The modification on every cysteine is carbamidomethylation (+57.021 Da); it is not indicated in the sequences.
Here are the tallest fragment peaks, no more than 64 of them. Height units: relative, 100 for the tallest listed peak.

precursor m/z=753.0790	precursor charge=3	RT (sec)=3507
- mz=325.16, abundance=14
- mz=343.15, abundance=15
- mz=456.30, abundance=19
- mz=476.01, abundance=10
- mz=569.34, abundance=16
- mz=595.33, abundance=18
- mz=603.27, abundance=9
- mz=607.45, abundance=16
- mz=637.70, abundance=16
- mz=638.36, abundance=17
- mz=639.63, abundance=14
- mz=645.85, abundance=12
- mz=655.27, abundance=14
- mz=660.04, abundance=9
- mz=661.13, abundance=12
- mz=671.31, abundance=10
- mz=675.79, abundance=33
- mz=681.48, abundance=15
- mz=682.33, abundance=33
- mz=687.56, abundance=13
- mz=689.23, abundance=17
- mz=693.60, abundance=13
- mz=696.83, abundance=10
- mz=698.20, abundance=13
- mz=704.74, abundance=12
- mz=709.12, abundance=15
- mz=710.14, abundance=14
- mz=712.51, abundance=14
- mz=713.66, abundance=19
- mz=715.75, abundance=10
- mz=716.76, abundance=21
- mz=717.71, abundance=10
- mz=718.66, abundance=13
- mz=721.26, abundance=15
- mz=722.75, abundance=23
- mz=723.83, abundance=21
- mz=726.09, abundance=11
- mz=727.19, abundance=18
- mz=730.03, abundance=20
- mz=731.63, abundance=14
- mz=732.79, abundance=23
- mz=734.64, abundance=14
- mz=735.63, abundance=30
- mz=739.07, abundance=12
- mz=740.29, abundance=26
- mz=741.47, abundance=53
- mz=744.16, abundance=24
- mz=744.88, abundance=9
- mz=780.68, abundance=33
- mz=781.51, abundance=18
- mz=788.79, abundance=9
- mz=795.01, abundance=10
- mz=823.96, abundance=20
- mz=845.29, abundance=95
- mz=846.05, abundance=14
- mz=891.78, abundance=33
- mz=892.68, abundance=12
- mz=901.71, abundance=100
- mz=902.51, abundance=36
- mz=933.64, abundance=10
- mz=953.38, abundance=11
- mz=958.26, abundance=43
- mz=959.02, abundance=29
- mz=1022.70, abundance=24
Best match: LTQILEDAVQEHQPPLVNGR [fairly confident, 90%]
Mods: none
Formula: C98H161N29O32
Calculated monoisotopic mass: 2256.1862 Da
Error: +12.8 ppm
Order taken from the database: L1-Q3, D7-A8, V9-P14, P15-R20
Peak annotations: b3-H2O 325.16, b3 343.15, b4 456.30, b5 569.34, y6 655.27, y12^2 687.56, y14^2 780.68, y15^2 845.29, y16^2 901.71, y17^2 958.26

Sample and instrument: Conditions of this sample: organism: Azotobacter chroococcum; strain: NCIMB 8003; material: cells. Digestion enzyme: trypsin. Acquisition details: instrument Orbitrap Fusion, fragmentation CID. Fragment m/z values are accurate only to about 0.5.